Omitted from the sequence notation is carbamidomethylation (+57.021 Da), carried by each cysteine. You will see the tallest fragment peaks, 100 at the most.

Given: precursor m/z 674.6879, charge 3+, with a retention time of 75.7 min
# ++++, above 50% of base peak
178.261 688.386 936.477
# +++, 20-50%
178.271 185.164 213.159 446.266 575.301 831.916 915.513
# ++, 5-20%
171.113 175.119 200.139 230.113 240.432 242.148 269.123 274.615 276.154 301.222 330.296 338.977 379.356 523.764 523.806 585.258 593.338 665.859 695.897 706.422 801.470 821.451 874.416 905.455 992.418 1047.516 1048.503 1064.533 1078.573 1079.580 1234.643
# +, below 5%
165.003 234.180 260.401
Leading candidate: VLFPGNSTQYNILEGLEK
Chance of being right: 99%
PTMs: none | Elemental formula: C92H144N22O29 | Calculated mass: 2021.0470 Da | Mass error: -2.5 ppm | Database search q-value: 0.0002 | Protein match: Microtubule associated protein 1B (MAP1B, A0A096NBM8) | Protein positions: 603-620 | Order not shown by the fragments: V1-L2, P4-Q9, G15-L16, E17-K18
Assignments:
| m/z | ion |
|---|---|
| 276.154 | y(2) |
| 446.266 | y(4) |
| 575.301 | y(5) |
| 688.386 | y(6) |
| 801.470 | y(7) |
| 915.513 | y(8) |
| 1078.573 | y(9) |
| 831.916 | y(15)++ |
| 905.455 | y(16)++ |
| 213.159 | b(2) |
| 185.164 | a(2) |
| 269.123 | internal PGN |
| 585.258 | internal PGNSTQ |
| 1079.580 | y(9) isotope |

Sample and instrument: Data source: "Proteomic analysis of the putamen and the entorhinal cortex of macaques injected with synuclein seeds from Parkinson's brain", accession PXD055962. Experimental condition: organism: Papio (baboon). enzyme=trypsin. Instrument and fragmentation method: Orbitrap Fusion Lumos, HCD.